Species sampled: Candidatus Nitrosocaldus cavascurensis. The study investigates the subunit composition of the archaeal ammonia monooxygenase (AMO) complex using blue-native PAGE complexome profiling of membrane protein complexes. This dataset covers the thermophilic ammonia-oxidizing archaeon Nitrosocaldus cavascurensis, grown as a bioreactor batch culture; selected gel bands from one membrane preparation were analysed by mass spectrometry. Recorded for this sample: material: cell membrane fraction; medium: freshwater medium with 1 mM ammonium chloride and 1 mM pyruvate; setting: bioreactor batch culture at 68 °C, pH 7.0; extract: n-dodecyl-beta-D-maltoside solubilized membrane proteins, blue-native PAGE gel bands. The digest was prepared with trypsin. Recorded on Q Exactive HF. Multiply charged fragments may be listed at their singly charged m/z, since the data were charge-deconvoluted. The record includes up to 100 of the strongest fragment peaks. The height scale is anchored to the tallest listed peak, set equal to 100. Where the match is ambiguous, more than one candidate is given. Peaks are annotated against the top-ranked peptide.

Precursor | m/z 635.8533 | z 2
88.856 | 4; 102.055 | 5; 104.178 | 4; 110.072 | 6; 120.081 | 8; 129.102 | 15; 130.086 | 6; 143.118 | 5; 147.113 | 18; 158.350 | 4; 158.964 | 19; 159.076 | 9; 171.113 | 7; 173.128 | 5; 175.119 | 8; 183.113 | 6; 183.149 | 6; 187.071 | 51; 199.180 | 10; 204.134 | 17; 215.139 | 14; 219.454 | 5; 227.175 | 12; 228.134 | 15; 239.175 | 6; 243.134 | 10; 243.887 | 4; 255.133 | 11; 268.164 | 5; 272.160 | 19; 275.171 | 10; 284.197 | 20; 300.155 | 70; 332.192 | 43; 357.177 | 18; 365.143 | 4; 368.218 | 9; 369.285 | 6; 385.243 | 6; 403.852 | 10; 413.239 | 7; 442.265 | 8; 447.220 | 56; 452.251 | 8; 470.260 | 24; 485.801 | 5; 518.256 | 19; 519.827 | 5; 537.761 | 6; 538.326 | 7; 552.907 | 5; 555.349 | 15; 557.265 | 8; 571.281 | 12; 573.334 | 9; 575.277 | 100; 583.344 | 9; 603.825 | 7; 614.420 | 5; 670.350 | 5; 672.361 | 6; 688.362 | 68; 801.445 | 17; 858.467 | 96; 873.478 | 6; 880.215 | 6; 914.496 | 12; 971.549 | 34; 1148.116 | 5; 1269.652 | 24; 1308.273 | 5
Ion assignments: 147.113 -> y1 +K, 204.134 -> y2 +G, 275.171 -> y3 +A, 332.192 -> y4 +G, 447.220 -> y5 +N(+0.98), 518.256 -> y6 +A, 575.277 -> y7 +G, 688.362 -> y8 +L, 801.445 -> y9 +L, 858.467 -> y10 +G, 971.549 -> y11 +L, 187.071 -> b2 +GE, 300.155 -> b3 +I, 413.239 -> b4 +L, 470.260 -> b5 +G, 583.344 -> b6 +L, 129.102 -> y1-H2O, 130.086 -> y1-NH3, 452.251 -> b5-H2O, 159.076 -> a2, 272.160 -> a3, 385.243 -> a4, 442.265 -> a5, 555.349 -> a6, 143.118 -> int(LG-CO), 171.113 -> int(LG), 199.180 -> int(IL-CO), 215.139 -> int(EI-CO), 227.175 -> int(IL), 243.134 -> int(EI), 284.197 -> int(ILG), 357.177 -> int(LGAN(+0.98)), 102.055 -> imm. E
Best match: GEILGLLGAN(+0.98)GAGK (0.99)
Mods: deamidation on N10
Molecular formula: C55H95N15O19
Precursor mass error: -0.6 ppm
Cleavages seen: 12 of 13
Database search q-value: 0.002
Precursor neutral mass: 1269.692 Da